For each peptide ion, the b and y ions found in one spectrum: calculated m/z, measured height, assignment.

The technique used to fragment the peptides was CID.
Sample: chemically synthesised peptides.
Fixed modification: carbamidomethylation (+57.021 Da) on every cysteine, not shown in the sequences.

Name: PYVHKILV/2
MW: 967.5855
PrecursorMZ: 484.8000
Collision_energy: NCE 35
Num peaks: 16
231.170 90 y2
261.123 220 b2
313.176 10 b5^2
354.742 30 y6^2
360.192 100 b3
369.719 90 b6^2
426.261 999 b7^2
436.274 90 y7^2
472.349 90 y4
497.251 50 b4
609.408 220 y5
625.346 60 b5
708.477 270 y6
738.430 130 b6
851.514 40 b7
871.540 40 y7

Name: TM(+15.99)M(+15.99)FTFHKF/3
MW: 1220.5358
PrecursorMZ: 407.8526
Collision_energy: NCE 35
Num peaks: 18
166.086 342 y1
216.124 86 y3^2
249.090 86 b2
289.658 86 y4^2
294.181 128 y2
340.182 71 y5^2
396.126 385 b3
413.716 86 y6^2
431.240 200 y3
464.688 29 b7^2
487.234 999 y7^2
528.736 285 b8^2
543.194 86 b4
560.751 342 y8^2
578.309 185 y4
644.242 43 b5
679.356 43 y5
826.425 14 y6

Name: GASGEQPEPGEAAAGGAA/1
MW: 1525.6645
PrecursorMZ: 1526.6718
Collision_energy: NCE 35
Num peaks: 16
756.316 50 b8
771.363 999 y10
900.406 10 y11
910.390 30 b10
997.458 889 y12
1039.433 180 b11
1110.470 160 b12
1125.517 90 y13
1181.507 290 b13
1252.544 400 b14
1254.560 20 y14
1309.566 170 b15
1311.581 110 y15
1366.587 110 b16
1398.613 150 y16
1437.624 470 b17

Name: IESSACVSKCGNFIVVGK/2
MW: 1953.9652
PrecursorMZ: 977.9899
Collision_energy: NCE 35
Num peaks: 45
303.203 220 y3
330.166 20 b3
402.271 280 y4
481.734 10 b9^2
488.235 50 b5
497.263 30 y9^2
515.355 140 y5
561.750 20 b10^2
590.260 30 b11^2
604.826 50 y11^2
647.282 110 b12^2
648.266 80 b6
654.361 40 y12^2
662.424 100 y6
720.816 220 b13^2
734.376 220 y13^2
747.334 170 b7
769.895 130 y14^2
776.466 80 y7
777.358 140 b14^2
813.411 240 y15^2
826.892 120 b15^2
833.488 230 y8
834.366 150 b8
856.927 999 y16^2
876.426 120 b16^2
904.937 90 b17^2
921.448 220 y17^2
962.461 130 b9
993.519 380 y9
1121.614 240 y10
1122.492 250 b10
1179.513 30 b11
1208.646 749 y11
1293.556 100 b12
1307.714 170 y12
1440.625 80 b13
1467.745 160 y13
1538.782 50 y14
1553.709 240 b14
1625.814 30 y15
1652.777 360 b15
1712.846 20 y16
1751.845 160 b16
1808.867 20 b17

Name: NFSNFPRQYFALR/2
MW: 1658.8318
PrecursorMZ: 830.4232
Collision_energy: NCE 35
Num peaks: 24
262.119 166 b2
349.151 100 b3
359.240 133 y3
432.212 67 b7^2
463.194 100 b4
496.241 67 b8^2
506.309 166 y4
525.796 500 y8^2
599.330 300 y9^2
610.262 400 b5
651.307 67 b10^2
656.352 233 y10^2
669.372 300 y5
686.825 133 b11^2
699.867 266 y11^2
773.402 266 y12^2
797.430 500 y6
863.416 200 b7
991.474 200 b8
1050.584 133 y8
1154.538 266 b9
1301.606 266 b10
1372.643 433 b11
1485.727 999 b12

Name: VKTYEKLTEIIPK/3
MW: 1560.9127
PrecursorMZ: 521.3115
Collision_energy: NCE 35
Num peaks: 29
228.171 144 b2
244.166 193 y2
311.166 36 b5^2
329.218 36 b3
350.716 12 y6^2
357.250 36 y3
375.213 24 b6^2
407.258 48 y7^2
431.755 72 b7^2
470.334 72 y4
471.305 96 y8^2
482.279 120 b8^2
492.282 24 b4
535.826 48 y9^2
546.800 48 b9^2
599.376 96 y5
603.342 84 b10^2
617.358 132 y10^2
621.324 36 b5
659.884 156 b11^2
667.882 999 y11^2
700.424 169 y6
708.411 72 b12^2
731.929 108 y12^2
749.419 48 b6
813.508 72 y7
862.503 12 b7
941.603 24 y8
1092.594 48 b9

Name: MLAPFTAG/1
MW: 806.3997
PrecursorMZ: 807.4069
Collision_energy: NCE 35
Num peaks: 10
245.132 20 b2
248.124 10 y3
316.169 20 b3
395.193 10 y4
492.245 999 y5
560.290 80 b5
563.282 250 y6
661.338 250 b6
676.366 180 y7
732.375 519 b7

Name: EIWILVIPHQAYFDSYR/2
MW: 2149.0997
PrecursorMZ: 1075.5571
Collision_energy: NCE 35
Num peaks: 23
425.214 30 y3
429.213 40 b3
542.297 70 b4
642.294 30 y10^2
655.381 100 b5
687.310 20 y5
754.450 220 b6
804.912 30 y13^2
850.373 20 y6
861.454 30 y14^2
867.534 80 b7
921.410 30 y7
954.494 40 y15^2
1011.036 10 y16^2
1049.469 30 y8
1186.528 30 y9
1229.704 10 b10
1283.580 999 y10
1300.741 20 b11
1396.664 260 y11
1495.733 120 y12
1608.817 60 y13
1725.900 20 b14